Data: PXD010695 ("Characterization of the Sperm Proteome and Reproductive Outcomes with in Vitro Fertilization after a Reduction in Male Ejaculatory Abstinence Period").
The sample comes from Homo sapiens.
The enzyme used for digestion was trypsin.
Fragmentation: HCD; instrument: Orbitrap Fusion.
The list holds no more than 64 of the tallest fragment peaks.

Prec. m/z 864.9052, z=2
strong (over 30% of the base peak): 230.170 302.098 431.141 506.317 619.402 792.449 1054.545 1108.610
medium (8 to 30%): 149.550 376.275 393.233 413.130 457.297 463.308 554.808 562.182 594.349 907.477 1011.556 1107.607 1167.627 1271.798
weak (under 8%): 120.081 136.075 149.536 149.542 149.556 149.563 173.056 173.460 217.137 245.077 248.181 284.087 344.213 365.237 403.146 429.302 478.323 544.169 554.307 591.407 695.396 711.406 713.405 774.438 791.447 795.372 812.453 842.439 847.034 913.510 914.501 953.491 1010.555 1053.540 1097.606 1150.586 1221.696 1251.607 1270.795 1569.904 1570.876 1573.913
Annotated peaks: y1 = 376.275 | y2 = 463.308 | y3 = 594.349 | y4 = 695.396 | y5 = 792.449 | y6 = 907.477 | y7 = 1054.545 | y8 = 1167.627 | b3 = 302.098 | b4 = 431.141 | b5 = 562.182 | y5-18 = 774.438 | b3-18 = 284.087 | b4-18 = 413.130 | b5-18 = 544.169 | a4 = 403.146 | GD internal = 173.056 | DE internal = 245.077 | immonium F = 120.081 | tag ion = 230.170
Peptide call: [+42.0106]-SGDEMIFDPTMSK[+229.1629] (prob. 99%)
Modifications: acetylation on the N-terminus and a TMT 6/10/11-plex tag on K13
Formula: C71[13C]4H118N15[15N]O26S2
Calculated monoisotopic mass: 1727.7949 Da
Intensity explained: 53%
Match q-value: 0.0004
From protein: Eukaryotic translation initiation factor 2 subunit 2 (EIF2S2, P20042)
Measured neutral mass: 1727.796 Da
Residues the ladder does not order: S1-D3
Probably co-isolated: [+229.1629]-YLIPPTTGFMK[+229.1629]/2 at m/z 863.50, with b2 = 506.317 | b3 = 619.402 | y4 = 711.406 | y5 = 812.453 | y7 = 1010.555 | y8 = 1107.607